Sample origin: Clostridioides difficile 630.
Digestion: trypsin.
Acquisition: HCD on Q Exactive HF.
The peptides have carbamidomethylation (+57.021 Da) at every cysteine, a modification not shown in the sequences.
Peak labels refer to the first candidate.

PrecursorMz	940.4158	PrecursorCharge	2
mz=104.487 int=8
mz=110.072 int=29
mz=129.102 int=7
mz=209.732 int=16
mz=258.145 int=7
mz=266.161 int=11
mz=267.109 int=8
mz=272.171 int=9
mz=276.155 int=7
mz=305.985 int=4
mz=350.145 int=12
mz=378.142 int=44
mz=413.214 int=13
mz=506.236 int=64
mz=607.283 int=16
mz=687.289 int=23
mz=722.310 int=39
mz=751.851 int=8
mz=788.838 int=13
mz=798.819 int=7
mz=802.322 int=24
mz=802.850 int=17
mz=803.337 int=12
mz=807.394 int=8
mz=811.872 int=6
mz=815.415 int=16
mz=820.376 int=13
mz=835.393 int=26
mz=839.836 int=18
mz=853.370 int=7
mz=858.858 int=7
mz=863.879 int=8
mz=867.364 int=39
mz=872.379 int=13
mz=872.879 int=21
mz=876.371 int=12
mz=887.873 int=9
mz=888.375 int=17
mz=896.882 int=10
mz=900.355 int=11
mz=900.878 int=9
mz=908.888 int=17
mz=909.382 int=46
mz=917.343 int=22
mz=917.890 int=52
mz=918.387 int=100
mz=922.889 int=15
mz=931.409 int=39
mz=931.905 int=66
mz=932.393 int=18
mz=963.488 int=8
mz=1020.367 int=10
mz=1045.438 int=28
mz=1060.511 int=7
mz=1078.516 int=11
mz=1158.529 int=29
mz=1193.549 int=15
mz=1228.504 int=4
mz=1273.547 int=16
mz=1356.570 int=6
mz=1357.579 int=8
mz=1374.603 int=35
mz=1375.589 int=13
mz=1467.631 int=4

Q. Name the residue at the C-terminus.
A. That is lysine (K).

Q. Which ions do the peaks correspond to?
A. 276.155 (y2), 413.214 (y3), 687.289 (y5), 802.322 (y6), 917.343 (y7), 1045.438 (y8), 1158.529 (y9), 1273.547 (y10), 1374.603 (y11), 751.851 (y12 2+), 820.376 (y13 2+), 378.142 (b3), 506.236 (b4), 607.283 (b5), 722.310 (b6), 835.393 (b7), 963.488 (b8), 1078.516 (b9), 1193.549 (b10), 1467.631 (b12), 802.850 (b13 2+), 867.364 (b14 2+), 129.102 (y1-H2O), 258.145 (y2-H2O), 1356.570 (y11-H2O), 1357.579 (y11-NH3), 811.872 (y13-NH3 2+), 1060.511 (b9-H2O), 858.858 (b14-NH3 2+), 350.145 (a3), 931.409 (precursor-H2O 2+), 931.905 (precursor-NH3 2+), 266.161 (int. HK), 267.109 (int. EH), 110.072 (H immonium)

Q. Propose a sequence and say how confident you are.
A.
1) [-17.0265]-QEHKTDIKDDCNHEK	confident, 99%